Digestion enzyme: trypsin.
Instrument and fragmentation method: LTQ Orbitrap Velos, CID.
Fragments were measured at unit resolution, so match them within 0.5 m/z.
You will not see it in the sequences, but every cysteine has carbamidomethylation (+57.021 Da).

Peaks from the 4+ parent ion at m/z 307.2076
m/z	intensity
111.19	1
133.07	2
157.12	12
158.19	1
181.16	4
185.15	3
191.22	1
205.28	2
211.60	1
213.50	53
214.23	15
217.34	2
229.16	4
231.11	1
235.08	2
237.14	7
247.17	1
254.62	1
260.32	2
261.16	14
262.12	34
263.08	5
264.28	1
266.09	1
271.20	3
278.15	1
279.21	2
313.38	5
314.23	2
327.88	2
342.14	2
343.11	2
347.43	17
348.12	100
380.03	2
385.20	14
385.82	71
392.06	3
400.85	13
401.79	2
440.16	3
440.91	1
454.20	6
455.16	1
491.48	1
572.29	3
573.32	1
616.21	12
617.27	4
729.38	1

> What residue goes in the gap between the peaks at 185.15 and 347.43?
The gap amounts to 162.28; the matching residue is arginine (R) with a heavy SILAC label at residue mass 162.12.

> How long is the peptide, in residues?
A total of 10 residues.

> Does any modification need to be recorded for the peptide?
Yes. What should be reported: a heavy SILAC label on R3, a SILAC label on K9 and a heavy SILAC label on R10.

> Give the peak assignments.
y1 +R(+6.02) (181.16); y2 +K(+4.03) (313.38); y4 2+ +DL (271.20); y7 2+ +PQI (440.16); y8 3+ +R(+6.02) (348.12); y9 3+ +I (385.82); b2 +AI (185.15); b3 +R(+6.02) (347.43); b5 +PQ (572.29); b7 2+ +ID (400.85); a2 or y2 2+ (157.12); b5 13C (573.32)

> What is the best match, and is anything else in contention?
1. AIR(+6.02)PQIDLK(+4.03)R(+6.02) (confident)